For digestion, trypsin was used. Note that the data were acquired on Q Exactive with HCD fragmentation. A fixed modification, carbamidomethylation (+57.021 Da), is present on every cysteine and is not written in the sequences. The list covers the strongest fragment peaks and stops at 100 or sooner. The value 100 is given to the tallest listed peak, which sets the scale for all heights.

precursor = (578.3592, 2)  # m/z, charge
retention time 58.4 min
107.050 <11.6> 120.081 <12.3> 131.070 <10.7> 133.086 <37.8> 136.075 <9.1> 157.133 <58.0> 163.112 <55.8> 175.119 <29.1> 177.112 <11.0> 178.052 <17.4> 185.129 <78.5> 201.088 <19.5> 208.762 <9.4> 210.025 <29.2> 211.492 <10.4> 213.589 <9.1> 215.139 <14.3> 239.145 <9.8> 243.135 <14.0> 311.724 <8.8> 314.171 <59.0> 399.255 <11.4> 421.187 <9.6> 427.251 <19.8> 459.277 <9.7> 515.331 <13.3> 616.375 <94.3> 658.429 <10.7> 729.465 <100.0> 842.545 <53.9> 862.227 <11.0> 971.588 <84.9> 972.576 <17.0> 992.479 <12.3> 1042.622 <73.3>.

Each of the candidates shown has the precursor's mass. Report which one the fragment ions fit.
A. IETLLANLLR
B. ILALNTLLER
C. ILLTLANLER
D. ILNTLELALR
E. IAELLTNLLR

IAELLTNLLR, candidate E. Matching the b and y ions to the spectrum gives 4 for A, 2 for B, 2 for C, 2 for D and 10 for E.

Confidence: very high
Fragment assignments: 175.119 [y1], 515.331 [y4], 616.375 [y5], 729.465 [y6], 842.545 [y7], 971.588 [y8], 1042.622 [y9], 185.129 [b2], 314.171 [b3], 427.251 [b4], 157.133 [a2], 201.088 [int AE], 215.139 [int LT], 243.135 [int EL]